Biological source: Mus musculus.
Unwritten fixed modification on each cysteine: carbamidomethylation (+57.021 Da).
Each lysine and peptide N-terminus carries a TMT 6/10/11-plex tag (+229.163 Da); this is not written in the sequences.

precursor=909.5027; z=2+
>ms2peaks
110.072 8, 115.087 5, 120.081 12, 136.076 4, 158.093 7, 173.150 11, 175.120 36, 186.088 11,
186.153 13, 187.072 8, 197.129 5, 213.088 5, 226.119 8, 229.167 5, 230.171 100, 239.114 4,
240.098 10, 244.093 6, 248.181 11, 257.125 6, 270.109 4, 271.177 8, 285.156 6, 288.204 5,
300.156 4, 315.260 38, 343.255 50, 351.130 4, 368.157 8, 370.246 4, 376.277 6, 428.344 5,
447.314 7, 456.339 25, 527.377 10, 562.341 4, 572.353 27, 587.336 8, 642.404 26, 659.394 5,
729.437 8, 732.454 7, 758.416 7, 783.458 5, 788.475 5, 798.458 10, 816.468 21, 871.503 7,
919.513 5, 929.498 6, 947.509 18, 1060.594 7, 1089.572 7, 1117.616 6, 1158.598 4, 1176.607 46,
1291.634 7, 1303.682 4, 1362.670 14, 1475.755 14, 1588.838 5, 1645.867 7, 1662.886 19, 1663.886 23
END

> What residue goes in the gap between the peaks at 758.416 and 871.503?
The step is 113.087; leucine or isoleucine (L/I) has residue mass 113.084 and matches it.

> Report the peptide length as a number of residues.
The peptide has 15 residues.

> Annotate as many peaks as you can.
  158.09 y1-NH3
  175.12 y1
  186.09 internal GQ
  187.07 internal AN[+0.9840]
  230.17 tag ion
  244.09 internal GEG
  271.18 y2-NH3
  285.16 internal GQV
  288.20 y2
  300.16 internal LAN[+0.9840]
  315.26 a1
  343.26 b1
  370.25 y3-NH3
  428.34 a2
  456.34 b2
  527.38 b3
  572.35 y5
  642.40 b4
  729.44 b5
  758.42 y7
  788.48 a6
  798.46 b6-H2O
  816.47 b6
  871.50 y8
  919.51 a7
  929.50 b7-H2O
  947.51 b7
  1060.59 b8
  1089.57 y10
  1117.62 b9
  1158.60 y11-H2O
  1176.61 y11
  1291.63 y12
  1303.68 b11
  1362.67 y13
  1475.76 y14

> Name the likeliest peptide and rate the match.
LLAN[+0.9840]SSMLGEGQVLR
Confidence: 0.99
Not ruled out: none close

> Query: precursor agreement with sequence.
Computed m/z 909.5033, giving -0.6 ppm error.

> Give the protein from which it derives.
Seizure 6-like protein 2 (Sez6l2, Q4V9Z5), residues 244 to 258.